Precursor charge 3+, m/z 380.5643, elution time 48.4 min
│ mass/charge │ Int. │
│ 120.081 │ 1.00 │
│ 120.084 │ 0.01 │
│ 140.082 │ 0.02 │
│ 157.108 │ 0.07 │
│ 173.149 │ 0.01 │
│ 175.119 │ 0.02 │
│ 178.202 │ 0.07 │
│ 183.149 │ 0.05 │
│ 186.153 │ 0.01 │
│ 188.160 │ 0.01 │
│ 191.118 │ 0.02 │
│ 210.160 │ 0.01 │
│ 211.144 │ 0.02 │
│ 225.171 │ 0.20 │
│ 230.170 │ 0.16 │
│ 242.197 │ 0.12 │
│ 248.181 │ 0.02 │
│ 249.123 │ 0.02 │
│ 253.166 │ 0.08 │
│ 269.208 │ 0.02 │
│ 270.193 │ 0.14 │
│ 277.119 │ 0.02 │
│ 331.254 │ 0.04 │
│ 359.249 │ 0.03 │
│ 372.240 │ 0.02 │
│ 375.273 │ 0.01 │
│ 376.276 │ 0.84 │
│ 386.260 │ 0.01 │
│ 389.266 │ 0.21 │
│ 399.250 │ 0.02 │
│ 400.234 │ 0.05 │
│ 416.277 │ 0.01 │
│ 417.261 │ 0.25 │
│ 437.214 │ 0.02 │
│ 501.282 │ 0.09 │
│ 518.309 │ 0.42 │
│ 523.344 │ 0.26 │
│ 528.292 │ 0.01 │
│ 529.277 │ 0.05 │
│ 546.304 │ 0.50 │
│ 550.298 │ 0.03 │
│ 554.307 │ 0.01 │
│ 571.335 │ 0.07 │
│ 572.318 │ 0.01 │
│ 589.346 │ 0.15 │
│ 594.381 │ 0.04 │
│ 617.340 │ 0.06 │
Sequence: RIFEAFK[TMT6plex]
ID confidence: secure, 99%
Could also be: nothing close
Formula: C52[13C]4H87N12[15N]O12
Error: +0.8 ppm
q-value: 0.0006
Organism: Mus musculus
Precursor neutral mass: 1138.671 Da
Order taken from the database: R1-I2
Assignments: y1+ +K[TMT6plex] 376.276, y2+ +F 523.344, y3+ +A 594.381, b2+ +RI 270.193, b3+ +F 417.261, b4+ +E 546.304, b5+ +A 617.340, y1-NH3+ 359.249, b2-NH3+ 253.166, b3-H2O+ 399.250, b3-NH3+ 400.234, b4-H2O+ 528.292, b4-NH3+ 529.277, a2+ 242.197, a3+ 389.266, a4+ 518.309, a5+ 589.346, internal FE-CO 249.123, internal FE 277.119, imm(F) 120.081, cleaved tag 230.170

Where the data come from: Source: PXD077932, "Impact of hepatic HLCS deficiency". organism=Mus musculus. Sample details: run type: fraction series; material: liver; genotype: Hlcs floxed; time: 24 h fasted; tmt mix: eGFP-injected control and iCre-injected Hlcs liver knockout; fraction: 7. Cleavage enzyme: trypsin. Run on Orbitrap Fusion Lumos, fragmented with HCD.